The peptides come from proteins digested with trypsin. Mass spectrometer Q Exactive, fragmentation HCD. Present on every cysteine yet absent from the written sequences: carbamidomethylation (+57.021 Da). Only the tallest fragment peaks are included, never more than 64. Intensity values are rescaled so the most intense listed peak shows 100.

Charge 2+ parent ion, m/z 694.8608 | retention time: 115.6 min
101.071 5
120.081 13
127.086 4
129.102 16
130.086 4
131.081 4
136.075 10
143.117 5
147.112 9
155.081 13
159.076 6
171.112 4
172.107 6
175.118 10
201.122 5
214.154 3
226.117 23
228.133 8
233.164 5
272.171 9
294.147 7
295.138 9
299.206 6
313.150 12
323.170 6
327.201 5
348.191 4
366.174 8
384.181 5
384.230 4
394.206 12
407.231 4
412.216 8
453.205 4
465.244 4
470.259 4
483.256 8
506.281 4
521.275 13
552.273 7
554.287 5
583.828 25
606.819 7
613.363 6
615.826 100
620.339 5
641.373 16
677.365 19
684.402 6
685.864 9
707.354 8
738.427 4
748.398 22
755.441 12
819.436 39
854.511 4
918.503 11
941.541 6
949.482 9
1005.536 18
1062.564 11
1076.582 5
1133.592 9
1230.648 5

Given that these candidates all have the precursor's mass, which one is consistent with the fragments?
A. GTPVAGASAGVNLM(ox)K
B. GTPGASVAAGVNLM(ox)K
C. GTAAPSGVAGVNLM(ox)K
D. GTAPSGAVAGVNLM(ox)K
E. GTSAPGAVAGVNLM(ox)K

Answer: B, GTPGASVAAGVNLM(ox)K. Totals of matched b and y ions: 13 for A, 16 for B, 10 for C, 12 for D and 11 for E.

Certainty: near certain, 99%
Assigned peaks:
  615.83 y13++
  819.44 y8
  583.83 y13-CH4SO++
  226.12 internal PGA
  748.40 y7
  677.37 y6
  1005.54 y10
  129.10 y1-H2O
  155.08 internal PG
  521.28 y4
  313.15 b4
  755.44 y8-CH4SO
  918.50 y9
  147.11 y1
  295.14 b4-H2O
  1133.59 y12
  228.13 a3
  483.26 internal PGASVA
  412.22 internal PGASV
  366.17 b5-H2O
  606.82 y13-H2O++
  294.15 y2
  552.27 b7-H2O
  159.08 b2
  684.40 y7-CH4SO
  613.36 y6-CH4SO
  941.54 y10-CH4SO
  1076.58 y11
  620.34 y5
  1230.65 y13
  143.12 internal VA-CO
  327.20 internal VNL
  171.11 internal VA
  407.23 y3
  130.09 y1-NH3
  131.08 a2
  854.51 y9-CH4SO
  453.21 b6-H2O
  127.09 internal PG-CO